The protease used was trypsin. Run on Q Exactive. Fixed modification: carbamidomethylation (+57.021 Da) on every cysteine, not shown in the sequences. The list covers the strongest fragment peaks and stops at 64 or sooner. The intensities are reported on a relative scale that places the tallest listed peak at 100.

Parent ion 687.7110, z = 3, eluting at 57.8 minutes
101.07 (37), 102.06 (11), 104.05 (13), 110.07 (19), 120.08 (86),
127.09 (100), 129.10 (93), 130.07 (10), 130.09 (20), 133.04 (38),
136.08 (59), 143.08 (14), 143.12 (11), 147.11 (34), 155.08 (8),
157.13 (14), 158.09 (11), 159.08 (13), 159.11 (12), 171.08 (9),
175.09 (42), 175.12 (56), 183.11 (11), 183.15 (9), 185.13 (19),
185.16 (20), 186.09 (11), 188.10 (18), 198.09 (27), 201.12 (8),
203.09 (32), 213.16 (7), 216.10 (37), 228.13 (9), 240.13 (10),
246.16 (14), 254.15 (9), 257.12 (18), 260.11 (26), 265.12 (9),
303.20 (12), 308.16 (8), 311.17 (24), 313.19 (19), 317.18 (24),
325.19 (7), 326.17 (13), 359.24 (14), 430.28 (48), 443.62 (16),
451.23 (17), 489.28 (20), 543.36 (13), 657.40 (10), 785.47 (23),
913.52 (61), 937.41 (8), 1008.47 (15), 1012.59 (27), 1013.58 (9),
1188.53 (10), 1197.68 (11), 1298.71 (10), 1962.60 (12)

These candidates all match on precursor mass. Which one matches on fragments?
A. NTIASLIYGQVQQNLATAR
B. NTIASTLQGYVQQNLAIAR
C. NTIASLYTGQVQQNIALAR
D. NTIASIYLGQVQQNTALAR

Answer: C

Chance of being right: 0.99
Ion assignments: 175.12 [y1] | 246.16 [y2] | 359.24 [y3] | 430.28 [y4] | 543.36 [y5] | 657.40 [y6] | 785.47 [y7] | 913.52 [y8] | 1012.59 [y9] | 1197.68 [y11] | 1298.71 [y12] | 216.10 [b2] | 158.09 [y1-NH3] | 198.09 [b2-H2O] | 311.17 [b3-H2O] | 188.10 [a2] | 101.07 [immonium Q] | 136.08 [immonium Y]